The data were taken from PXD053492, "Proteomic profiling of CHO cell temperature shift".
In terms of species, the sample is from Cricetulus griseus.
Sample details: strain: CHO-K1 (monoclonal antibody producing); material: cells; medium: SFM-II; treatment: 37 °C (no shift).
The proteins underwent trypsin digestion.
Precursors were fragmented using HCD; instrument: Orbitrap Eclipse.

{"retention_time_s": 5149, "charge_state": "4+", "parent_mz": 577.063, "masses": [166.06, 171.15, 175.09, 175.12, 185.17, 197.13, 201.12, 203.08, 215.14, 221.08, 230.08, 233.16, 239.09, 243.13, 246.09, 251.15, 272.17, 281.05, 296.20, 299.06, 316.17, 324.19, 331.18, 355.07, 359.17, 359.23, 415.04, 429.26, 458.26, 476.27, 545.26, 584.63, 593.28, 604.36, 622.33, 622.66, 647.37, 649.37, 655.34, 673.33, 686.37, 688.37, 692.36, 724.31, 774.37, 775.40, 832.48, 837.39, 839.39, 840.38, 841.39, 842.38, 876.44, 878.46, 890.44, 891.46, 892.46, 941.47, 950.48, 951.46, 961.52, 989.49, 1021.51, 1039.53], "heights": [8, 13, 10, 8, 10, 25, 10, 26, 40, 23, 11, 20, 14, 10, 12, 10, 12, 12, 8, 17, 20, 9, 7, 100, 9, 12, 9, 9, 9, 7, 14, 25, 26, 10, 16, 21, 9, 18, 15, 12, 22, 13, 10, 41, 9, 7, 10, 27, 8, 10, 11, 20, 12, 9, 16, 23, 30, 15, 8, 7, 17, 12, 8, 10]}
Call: EIVVIHQDPEALEDIKSLEK, firm, 99%
PTMs: none
Formula: C102H169N25O35
Monoisotopic mass: 2304.2213 Da
Intensity explained: 26%
Bonds covered: 10 of 19
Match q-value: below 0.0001
From protein: Isoleucine--tRNA ligase, cytoplasmic (Iars1, G3HP24)
Position in protein: 849-868
Organism: Cricetulus griseus
Labelled peaks: a2+ = 215.14, b2+ = 243.13, b3-H2O+ = 324.19, y6++ = 359.23, y4-H2O+ = 458.26, y4+ = 476.27, y15+++ = 584.63, y5+ = 604.36, y16+++ = 622.33, y16+++ 13C = 622.66, y17+++ = 655.34, y12++ = 686.37, y18+++ = 688.37, y7+ = 832.48, y15++ = 876.44, b17-NH3++ = 950.48, y8+ = 961.52